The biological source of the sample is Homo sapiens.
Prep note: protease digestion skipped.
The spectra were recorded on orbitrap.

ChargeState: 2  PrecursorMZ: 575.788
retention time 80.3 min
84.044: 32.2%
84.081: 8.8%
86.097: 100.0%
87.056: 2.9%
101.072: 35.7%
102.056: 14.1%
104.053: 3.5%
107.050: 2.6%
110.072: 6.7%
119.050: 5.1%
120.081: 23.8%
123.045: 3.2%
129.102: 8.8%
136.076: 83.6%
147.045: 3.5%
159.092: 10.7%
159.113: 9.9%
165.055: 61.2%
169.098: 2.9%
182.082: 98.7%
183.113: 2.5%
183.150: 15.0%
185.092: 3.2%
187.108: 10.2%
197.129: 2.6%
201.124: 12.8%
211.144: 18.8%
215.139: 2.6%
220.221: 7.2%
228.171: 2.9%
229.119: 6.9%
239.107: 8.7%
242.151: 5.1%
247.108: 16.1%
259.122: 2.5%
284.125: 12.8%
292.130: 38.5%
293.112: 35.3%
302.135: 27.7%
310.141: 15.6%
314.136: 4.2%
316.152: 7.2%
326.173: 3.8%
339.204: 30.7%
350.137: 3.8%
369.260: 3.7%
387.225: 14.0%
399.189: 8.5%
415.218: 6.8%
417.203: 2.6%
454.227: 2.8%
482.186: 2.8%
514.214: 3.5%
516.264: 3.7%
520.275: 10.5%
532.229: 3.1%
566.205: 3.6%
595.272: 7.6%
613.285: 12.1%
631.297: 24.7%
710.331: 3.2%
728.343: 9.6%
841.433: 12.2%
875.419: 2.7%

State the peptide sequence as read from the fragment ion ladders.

The precursor m/z of 575.788 at charge 2+ translates to a neutral mass of 1149.561 Da.

Series: y; read from: C-terminus; start: water plus a proton (19.018):
y1 182.082: +163.064 = Y
y2 310.141: +128.059 = Q
y4 520.275: +210.134 = a gap that may be L/I + P (this step gives no order)
Step from the final y ion to the whole peptide (MH+): 630.29 = an unresolved gap

b series, reading in from the N-terminus, initial value a proton (1.007):
b2 187.108: +186.101 = a gap that may be S + V (this step gives no order)
b3 302.135: +115.027 = D
b4 415.218: +113.083 = L/I
b5 516.264: +101.046 = T
b6 631.297: +115.033 = D
b7 728.343: +97.046 = P
b8 841.433: +113.090 = L/I
Interval from the last b ion to the full peptide (MH+ less H2O): 291.13 = a gap that may be Q + Y (this step gives no order)

Putting the steps together: <186.101>DLTDPLQY. This is not a full sequence. Mass does not tell L from I, so L stands for either.

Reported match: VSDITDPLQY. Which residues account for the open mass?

186.101 = VS (calculated 186.100)
Calculated mass 1149.555 Da; observed 1149.561 Da.

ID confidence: 0.99
What each peak is: y1 at 182.082 | y2 at 310.141 | y4 at 520.275 | b2 at 187.108 | b3 at 302.135 | b4 at 415.218 | b5 at 516.264 | b6 at 631.297 | b7 at 728.343 | b8 at 841.433 | y2-H2O at 292.130 | y2-NH3 at 293.112 | b2-H2O at 169.098 | b3-H2O at 284.125 | b6-H2O at 613.285 | b7-H2O at 710.331 | a2 at 159.113 | a4 at 387.225 | internal PL-CO at 183.150 | internal IT-H2O at 197.129 | internal DI-CO at 201.124 | internal PL at 211.144 | internal IT at 215.139 | internal DI at 229.119 | internal LQ at 242.151 | internal TDP at 314.136 | internal SDI at 316.152 | internal DPL at 326.173 | internal PLQ at 339.204 | internal DPLQ at 454.227 | immonium Q-NH3 at 84.044 | immonium L/I at 86.097 | immonium Q at 101.072 | immonium Y at 136.076